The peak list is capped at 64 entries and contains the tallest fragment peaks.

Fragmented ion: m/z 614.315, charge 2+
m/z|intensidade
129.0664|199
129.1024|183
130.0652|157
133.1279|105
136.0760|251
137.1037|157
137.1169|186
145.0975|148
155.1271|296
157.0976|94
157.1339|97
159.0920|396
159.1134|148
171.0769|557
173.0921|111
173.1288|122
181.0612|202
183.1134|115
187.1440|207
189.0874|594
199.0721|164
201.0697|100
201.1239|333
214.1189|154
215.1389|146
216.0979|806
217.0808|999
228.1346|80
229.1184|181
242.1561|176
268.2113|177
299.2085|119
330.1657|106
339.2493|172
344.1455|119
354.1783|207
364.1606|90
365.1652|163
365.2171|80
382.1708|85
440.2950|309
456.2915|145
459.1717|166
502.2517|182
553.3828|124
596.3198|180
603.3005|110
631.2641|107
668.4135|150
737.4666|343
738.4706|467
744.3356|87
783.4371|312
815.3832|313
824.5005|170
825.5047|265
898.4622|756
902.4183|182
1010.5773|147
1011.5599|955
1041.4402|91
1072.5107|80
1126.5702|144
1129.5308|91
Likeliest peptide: TDLDDDITALK(+8.01) (confidence 0.99)
Modifications: a heavy SILAC label on K11 | Molecular formula: C45[13C]6H86N10[15N]2O22 | Calculated monoisotopic mass: 1226.6122 Da | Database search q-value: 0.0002 | Protein's organism: Homo sapiens | Measured neutral mass: 1226.615 Da | Stretches of unproven order: none
Ion assignments:
ion	m/z
y1-H2O	137.1169
y1	155.1271
a2	189.0874
b2-H2O	199.0721
b2	217.0808
y2	268.2113
b3	330.1657
y3	339.2493
int DLD	344.1455
y4	440.2950
int DLDD	459.1717
y5	553.3828
y6	668.4135
y7	783.4371
y8	898.4622
y9	1011.5599
y10	1126.5702

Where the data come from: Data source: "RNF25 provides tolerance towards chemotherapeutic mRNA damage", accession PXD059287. The sample comes from Homo sapiens. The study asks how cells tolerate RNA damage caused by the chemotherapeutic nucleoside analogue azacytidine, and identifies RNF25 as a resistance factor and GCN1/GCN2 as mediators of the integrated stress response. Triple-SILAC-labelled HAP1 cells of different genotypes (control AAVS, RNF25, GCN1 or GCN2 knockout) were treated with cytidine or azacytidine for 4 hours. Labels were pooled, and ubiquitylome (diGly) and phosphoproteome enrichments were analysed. Peptides were produced with trypsin as the protease. For these measurements the instrument was Q Exactive Plus and fragmentation was done by HCD.